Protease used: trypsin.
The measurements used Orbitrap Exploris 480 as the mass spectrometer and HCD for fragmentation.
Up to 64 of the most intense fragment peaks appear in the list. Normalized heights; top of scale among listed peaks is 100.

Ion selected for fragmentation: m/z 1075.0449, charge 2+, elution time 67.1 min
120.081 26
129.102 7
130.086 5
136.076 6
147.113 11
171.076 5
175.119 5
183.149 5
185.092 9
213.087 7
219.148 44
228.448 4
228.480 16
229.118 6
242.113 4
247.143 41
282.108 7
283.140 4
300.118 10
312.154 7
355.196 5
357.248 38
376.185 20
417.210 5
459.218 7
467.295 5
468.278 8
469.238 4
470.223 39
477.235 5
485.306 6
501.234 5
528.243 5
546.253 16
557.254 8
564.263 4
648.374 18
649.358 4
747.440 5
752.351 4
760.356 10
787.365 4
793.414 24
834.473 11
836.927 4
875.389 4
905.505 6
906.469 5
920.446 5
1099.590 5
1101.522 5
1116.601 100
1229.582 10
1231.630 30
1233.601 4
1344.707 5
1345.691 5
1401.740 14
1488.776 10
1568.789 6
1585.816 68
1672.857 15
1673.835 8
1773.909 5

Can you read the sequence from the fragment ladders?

The precursor's neutral mass is 2148.075 Da, given m/z 1075.0449 and charge 2+.

The y series goes from the C-terminus, and its starting value is water plus a proton (19.018):
y1 147.113: +128.095 = K
y3 357.248: +210.135 = a gap that fits L/I + P (order open)
y4 485.306: +128.058 = Q
y5 648.374: +163.068 = Y
y6 747.440: +99.066 = V
y7 834.473: +87.033 = S
y8 905.505: +71.032 = A
y10 1116.601: +211.096 = a gap that fits N + P (order open)
y11 1231.630: +115.029 = D
y12 1344.707: +113.077 = L/I
y13 1401.740: +57.033 = G
y14 1488.776: +87.036 = S
y15 1585.816: +97.040 = P
y16 1672.857: +87.041 = S
y17 1773.909: +101.052 = T
Step from the last y ion to MH+: 375.17 = a gap that this step does not resolve

b ions, from the N-terminus, starting at a proton (1.007):
b2 247.143: +246.136 = a gap that fits F + V (order open)
b3 376.185: +129.042 = E
b4 477.235: +101.050 = T
b5 564.263: +87.028 = S

These singly charged ions give only part of the sequence: [246.136 Da]ETSPSGLD[211.096 Da]ASVYQ[210.135 Da]K. I and L are not distinguished.

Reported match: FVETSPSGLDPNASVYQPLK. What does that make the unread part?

246.136 = FV (calculated 246.137)
211.096 = PN (calculated 211.096)
210.135 = PL (calculated 210.137)
The peptide's calculated mass is 2148.074 Da.

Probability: 99%
Identified fragments: 120.08 = immonium F, 129.10 = y1-H2O, 130.09 = y1-NH3, 136.08 = immonium Y, 147.11 = y1, 185.09 = internal SP, 213.09 = internal DP, 219.15 = a2, 229.12 = internal VE, 242.11 = internal PSG, 247.14 = b2, 283.14 = internal PNA, 355.20 = internal PSGL, 357.25 = y3, 376.19 = b3, 459.22 = b4-H2O, 467.30 = y4-H2O, 468.28 = y4-NH3, 469.24 = internal PNASV, 470.22 = internal PSGLD, 477.24 = b4, 485.31 = y4, 546.25 = b5-H2O, 564.26 = b5, 648.37 = y5, 747.44 = y6, 787.37 = b8-H2O, 793.41 = y15^2, 834.47 = y7, 836.93 = y16^2, 905.51 = y8, 1099.59 = y10-NH3, 1116.60 = y10, 1231.63 = y11, 1344.71 = y12, 1401.74 = y13, 1488.78 = y14, 1568.79 = y15-NH3, 1585.82 = y15, 1672.86 = y16, 1773.91 = y17